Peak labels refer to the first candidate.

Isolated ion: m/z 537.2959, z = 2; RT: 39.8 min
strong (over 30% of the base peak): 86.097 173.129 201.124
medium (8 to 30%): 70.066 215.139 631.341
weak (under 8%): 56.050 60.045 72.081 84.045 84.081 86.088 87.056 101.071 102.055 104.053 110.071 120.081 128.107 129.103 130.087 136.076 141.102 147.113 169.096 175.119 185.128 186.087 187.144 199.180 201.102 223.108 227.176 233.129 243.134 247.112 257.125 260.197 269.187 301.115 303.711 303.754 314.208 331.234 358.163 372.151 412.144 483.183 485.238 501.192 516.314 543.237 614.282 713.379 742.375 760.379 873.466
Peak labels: {"147.113": "y1 +K", "260.197": "y2 +I", "331.234": "y3 +A", "516.314": "y5 +GQ", "631.341": "y6 +D", "760.379": "y7 +E", "873.466": "y8 +L", "201.124": "b2 +SL", "314.208": "b3 +L", "129.103": "y1-H2O", "130.087": "y1-NH3", "742.375": "y7-H2O", "60.045": "a1", "173.129": "a2", "185.128": "internal AI", "186.087": "internal GQ", "199.180": "internal LL-CO", "215.139": "internal LE-CO", "227.176": "internal LL", "243.134": "internal LE", "257.125": "internal GQA", "301.115": "internal DGQ", "358.163": "internal LED", "372.151": "internal DGQA", "84.045": "imm. E-H2O", "84.081": "imm. K-NH3", "86.097": "imm. L/I", "101.071": "imm. Q", "102.055": "imm. E"}
Best hit: SLLEDGQAIK, probability 99%
Theoretical neutral mass: 1072.5764 Da; Precursor error: +0.8 ppm; Share of listed intensity explained: 80%; Backbone bonds with an ion: 7 of 9; Stretches of unproven order: S1-L2, G6-Q7

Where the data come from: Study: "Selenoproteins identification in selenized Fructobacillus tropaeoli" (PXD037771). organism=Fructobacillus tropaeoli. The sample: strain: CRL 2034; material: cell-free extract; medium: MRSf; time: 24 h growth; extract: size-exclusion chromatography selenium peak fraction, trypsin digest. Proteins were proteolysed with trypsin. The spectra come from Q Exactive HF, and fragmentation was by HCD.